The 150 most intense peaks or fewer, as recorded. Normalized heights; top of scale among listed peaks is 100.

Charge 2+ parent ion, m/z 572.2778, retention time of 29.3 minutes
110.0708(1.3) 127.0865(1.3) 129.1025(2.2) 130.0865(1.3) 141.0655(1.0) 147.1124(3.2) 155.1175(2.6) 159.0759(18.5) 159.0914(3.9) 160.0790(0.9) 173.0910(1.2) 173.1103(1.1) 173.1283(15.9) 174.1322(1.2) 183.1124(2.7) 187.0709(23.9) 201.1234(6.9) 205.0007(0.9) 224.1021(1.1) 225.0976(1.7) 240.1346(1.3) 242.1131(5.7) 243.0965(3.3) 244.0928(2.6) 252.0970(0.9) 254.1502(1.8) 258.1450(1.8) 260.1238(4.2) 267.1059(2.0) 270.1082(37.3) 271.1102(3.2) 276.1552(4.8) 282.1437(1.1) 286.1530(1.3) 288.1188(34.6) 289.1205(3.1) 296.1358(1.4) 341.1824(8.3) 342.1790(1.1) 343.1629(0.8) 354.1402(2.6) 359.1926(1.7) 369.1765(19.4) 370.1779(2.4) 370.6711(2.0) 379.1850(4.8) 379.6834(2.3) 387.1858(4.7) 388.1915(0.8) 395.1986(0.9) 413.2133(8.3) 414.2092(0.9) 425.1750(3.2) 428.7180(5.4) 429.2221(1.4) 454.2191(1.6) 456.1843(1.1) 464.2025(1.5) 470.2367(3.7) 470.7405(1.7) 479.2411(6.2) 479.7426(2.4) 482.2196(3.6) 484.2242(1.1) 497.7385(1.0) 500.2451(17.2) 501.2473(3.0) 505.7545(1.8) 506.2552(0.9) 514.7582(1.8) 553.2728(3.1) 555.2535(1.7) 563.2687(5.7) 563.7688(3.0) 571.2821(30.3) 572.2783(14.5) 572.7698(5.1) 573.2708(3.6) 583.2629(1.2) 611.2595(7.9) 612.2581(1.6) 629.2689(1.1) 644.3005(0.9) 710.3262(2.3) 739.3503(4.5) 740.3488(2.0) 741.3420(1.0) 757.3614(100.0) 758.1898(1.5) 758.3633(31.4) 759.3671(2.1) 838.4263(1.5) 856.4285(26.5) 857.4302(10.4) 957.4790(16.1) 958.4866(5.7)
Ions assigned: [(147.1124, "y1"), (276.1552, "y2"), (413.2133, "y3"), (500.2451, "y4"), (757.3614, "y6"), (379.1850, "y6^2+"), (856.4285, "y7"), (428.7180, "y7^2+"), (957.4790, "y8"), (479.2411, "y8^2+"), (514.7582, "y9^2+"), (187.0709, "b2"), (288.1188, "b3"), (387.1858, "b4"), (644.3005, "b6"), (129.1025, "y1-18"), (130.0865, "y1-17"), (258.1450, "y2-18"), (395.1986, "y3-18"), (553.2728, "y5-18"), (739.3503, "y6-18"), (370.6711, "y6-17^2+"), (838.4263, "y7-18"), (470.2367, "y8-18^2+"), (505.7545, "y9-18^2+"), (270.1082, "b3-18"), (369.1765, "b4-18"), (555.2535, "b5-18"), (159.0759, "a2"), (260.1238, "a3"), (359.1926, "a4"), (563.2687, "prec-18^2+"), (173.0910, "int. AT"), (173.1283, "int. TV-28"), (183.1124, "int. TV-18"), (201.1234, "int. TV"), (225.0976, "int. SH"), (267.1059, "int. HE"), (286.1530, "int. VW"), (296.1358, "int. ASH"), (354.1402, "int. SHE"), (425.1750, "int. ASHE"), (110.0708, "immonium H"), (159.0914, "immonium W"), (160.0790, "a2 13C"), (174.1322, "int. TV-28 13C"), (271.1102, "b3-18 13C"), (289.1205, "b3 13C"), (370.1779, "b4-18 13C"), (379.6834, "y6^2+ 13C"), (388.1915, "b4 13C"), (429.2221, "y7^2+ 13C"), (470.7405, "y8-18^2+ 13C"), (479.7426, "y8^2+ 13C"), (501.2473, "y4 13C"), (506.2552, "y9-18^2+ 13C"), (563.7688, "prec-18^2+ 13C"), (740.3488, "y6-18 13C"), (758.3633, "y6 13C"), (759.3671, "y6 13C2"), (857.4302, "y7 13C"), (958.4866, "y8 13C")]
Putative IDs:
1) DATVWASHEK, secure, 99%
PTMs: none
Molecular formula: C50H74N14O17
Calculated monoisotopic mass: 1142.5356 Da
Mass error: +4.7 ppm
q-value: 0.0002
Observed mass: 1142.541 Da
Order taken from the database: W5-A6

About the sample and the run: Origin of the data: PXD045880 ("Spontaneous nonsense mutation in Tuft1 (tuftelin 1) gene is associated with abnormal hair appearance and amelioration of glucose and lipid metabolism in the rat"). The sample was taken from Rattus norvegicus. The digesting enzyme was trypsin. Peptides were fragmented with HCD and the spectra were recorded on Orbitrap Exploris 480.